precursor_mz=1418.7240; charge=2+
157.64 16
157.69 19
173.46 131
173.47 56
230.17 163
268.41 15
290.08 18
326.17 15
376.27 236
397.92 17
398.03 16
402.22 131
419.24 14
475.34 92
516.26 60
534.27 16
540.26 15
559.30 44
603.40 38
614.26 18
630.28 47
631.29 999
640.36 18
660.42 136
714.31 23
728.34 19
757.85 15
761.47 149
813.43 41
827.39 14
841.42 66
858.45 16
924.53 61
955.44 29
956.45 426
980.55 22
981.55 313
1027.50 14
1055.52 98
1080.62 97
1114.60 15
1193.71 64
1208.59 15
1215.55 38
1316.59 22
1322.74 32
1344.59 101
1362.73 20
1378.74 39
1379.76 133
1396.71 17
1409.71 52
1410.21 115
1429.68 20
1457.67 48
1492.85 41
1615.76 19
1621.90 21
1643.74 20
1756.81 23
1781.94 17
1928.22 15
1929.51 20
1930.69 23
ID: [TMT6plex]-GDNDPLDVC[Carbamidomethyl]EIGELVGYTGQVK[TMT6plex]
Chance of being right: 99%
Formula: C117[13C]8H200N28[15N]2O42S
Matched intensity: 85%
Bonds covered: 20 of 21
Protein: Inorganic pyrophosphatase (CTHT_0054290, G0SBP3)
Organism: Chaetomium thermophilum
Order not fixed by the main ion series: G1-D2
Annotation: 631.29 -> b4, 956.45 -> b7, 981.55 -> y7, 376.27 -> y1, 230.17 -> cleaved tag, 761.47 -> y5, 660.42 -> y4, 1379.76 -> y11, 402.22 -> b2, 1410.21 -> p-NH3++, 1344.59 -> b10, 1055.52 -> b8, 1080.62 -> y8, 475.34 -> y2, 841.42 -> b6, 1193.71 -> y9, 924.53 -> y6, 516.26 -> b3, 1409.71 -> p-H2O++, 1457.67 -> b11, 1492.85 -> y12, 813.43 -> a6, 603.40 -> y3, 1215.55 -> b9, 1322.74 -> y10, 714.31 -> internal PLDVC[Carbamidomethyl]E, 1756.81 -> b14, 1316.59 -> a10, 1621.90 -> y13, 1362.73 -> y11-NH3, 1643.74 -> b13, 1429.68 -> a11, 728.34 -> b5, 290.08 -> internal C[Carbamidomethyl]E, 614.26 -> b4-NH3, 1781.94 -> y14, 326.17 -> internal DPL

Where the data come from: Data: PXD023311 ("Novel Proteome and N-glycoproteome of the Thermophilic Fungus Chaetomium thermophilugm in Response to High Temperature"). Origin (species): Thermochaetoides thermophila. Sample conditions: strain: CGMCC 3.17990; material: mycelium; medium: CCM medium; time: 3 days growth; temperature: 30, 50 and 55 °C mixed in one TMT set; fraction: 11. Digestion: trypsin. Instrument: Q Exactive Plus (fragmentation by HCD).